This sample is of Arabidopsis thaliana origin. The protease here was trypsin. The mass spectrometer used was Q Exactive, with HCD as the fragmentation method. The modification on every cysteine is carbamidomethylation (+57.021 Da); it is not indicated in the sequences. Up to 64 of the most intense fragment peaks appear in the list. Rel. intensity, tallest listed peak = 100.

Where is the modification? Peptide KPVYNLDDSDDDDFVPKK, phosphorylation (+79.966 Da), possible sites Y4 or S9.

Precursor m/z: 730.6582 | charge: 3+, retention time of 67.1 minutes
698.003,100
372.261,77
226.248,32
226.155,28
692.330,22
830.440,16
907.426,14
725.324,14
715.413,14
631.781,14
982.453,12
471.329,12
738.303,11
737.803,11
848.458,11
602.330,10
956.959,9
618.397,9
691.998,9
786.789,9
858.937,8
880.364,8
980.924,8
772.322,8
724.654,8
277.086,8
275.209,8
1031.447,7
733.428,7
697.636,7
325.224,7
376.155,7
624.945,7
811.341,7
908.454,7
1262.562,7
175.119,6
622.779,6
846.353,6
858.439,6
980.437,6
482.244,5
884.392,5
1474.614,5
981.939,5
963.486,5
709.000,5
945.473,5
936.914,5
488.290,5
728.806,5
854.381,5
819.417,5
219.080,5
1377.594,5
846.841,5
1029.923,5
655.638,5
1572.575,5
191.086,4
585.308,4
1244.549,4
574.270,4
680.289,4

S9 bears the modification, and the peptide is KPVYNLDDS[+79.9663]DDDDFVPKK. Ion(s) b(4) at 488.290 and b(5) at 602.330: match for S9, no match for Y4.

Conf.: 99%
Fragment assignments: y(2) +KK 275.209 | y(3) +P 372.261 | y(4) +V 471.329 | y(5) +F 618.397 | y(6) +D 733.428 | y(7) +D 848.458 | y(8) +D 963.486 | y(8)++ 482.244 | y(17)++ 1031.447 | b(2) +KP 226.155 | b(3) +V 325.224 | b(4) +Y 488.290 | b(5) +N 602.330 | b(6) +L 715.413 | b(7) +D 830.440 | b(8) +D 945.473 | b(13) 1572.575 | b(13)++ 786.789 | y(10)-H3PO4++ 574.270 | y(11)-H3PO4 1262.562 | y(11)-H3PO4++ 631.781 | y(12)-H3PO4 1377.594 | y(15)-H3PO4++ 884.392 | y(17)-H3PO4++ 982.453 | b(5)-NH3 585.308 | b(11)-H3PO4 1244.549 | b(11)-H3PO4++ 622.779 | b(12)-H3PO4++ 680.289 | b(13)-H3PO4 1474.614 | b(13)-H3PO4++ 737.803 | b(14)-H3PO4++ 811.341 | precursor-H3PO4+++ 698.003 | precursor-H2O+++ 724.654 | b(13)-H3PO4++ M+1 738.303